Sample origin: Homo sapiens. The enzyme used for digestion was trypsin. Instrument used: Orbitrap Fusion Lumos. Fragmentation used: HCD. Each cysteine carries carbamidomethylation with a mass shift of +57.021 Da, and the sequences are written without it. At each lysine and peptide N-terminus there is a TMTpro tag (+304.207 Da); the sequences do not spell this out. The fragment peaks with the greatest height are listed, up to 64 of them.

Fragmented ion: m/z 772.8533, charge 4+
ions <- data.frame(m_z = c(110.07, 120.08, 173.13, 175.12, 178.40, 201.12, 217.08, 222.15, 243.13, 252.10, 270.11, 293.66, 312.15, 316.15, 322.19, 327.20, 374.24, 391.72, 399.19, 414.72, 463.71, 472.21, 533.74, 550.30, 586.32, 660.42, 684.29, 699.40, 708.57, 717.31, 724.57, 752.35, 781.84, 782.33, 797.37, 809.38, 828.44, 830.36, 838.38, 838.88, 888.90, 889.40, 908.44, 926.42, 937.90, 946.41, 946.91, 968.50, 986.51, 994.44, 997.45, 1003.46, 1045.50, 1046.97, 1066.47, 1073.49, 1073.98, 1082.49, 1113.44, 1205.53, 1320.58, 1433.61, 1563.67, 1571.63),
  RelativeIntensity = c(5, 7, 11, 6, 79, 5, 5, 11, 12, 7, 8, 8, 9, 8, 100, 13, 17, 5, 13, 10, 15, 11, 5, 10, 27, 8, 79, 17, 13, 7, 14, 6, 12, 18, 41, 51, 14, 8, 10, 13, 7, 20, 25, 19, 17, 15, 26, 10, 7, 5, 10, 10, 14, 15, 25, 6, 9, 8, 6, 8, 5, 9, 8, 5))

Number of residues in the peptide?
Peptide length = 24 residues.

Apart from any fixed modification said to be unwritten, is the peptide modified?
Yes, the peptide has phosphorylation on S1.

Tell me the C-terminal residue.
It is arginine (R).

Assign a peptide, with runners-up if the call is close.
{"S(ph)PDLEASLDTLENNCHVGSDIDFR": "near certain, 99%"}

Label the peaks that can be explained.
175.12	y1
322.19	y2
550.30	y4
752.35	y6
809.38	y7
908.44	y8
1045.50	y9
1205.53	y10
1433.61	y12
717.31	y12²⁺
781.84	y13²⁺
838.38	y14²⁺
888.90	y15²⁺
946.41	y16²⁺
472.21	b1
684.29	b3
797.37	b4
926.42	b5
997.45	b6
937.90	y16-NH3²⁺
994.44	y17-NH3²⁺
586.32	b3-H3PO4
699.40	b4-H3PO4
828.44	b5-H3PO4
986.51	b7-H3PO4
1066.47	b7-H2O
173.13	int SL-CO
201.12	int SL
217.08	int DT
243.13	int LE
316.15	int SLD
110.07	immonium H
120.08	immonium F
782.33	y13²⁺+i
838.88	y14²⁺+i
946.91	y16²⁺+i

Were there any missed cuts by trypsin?
The peptide contains none.

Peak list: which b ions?
b1, b3, b4, b5 and b6.

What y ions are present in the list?
y1, y2, y4, y6, y7, y8, y9, y10, y12, y13, y14, y15 and y16.

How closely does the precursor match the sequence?
Compared with the calculated m/z (772.8527), the error amounts to +0.8 ppm.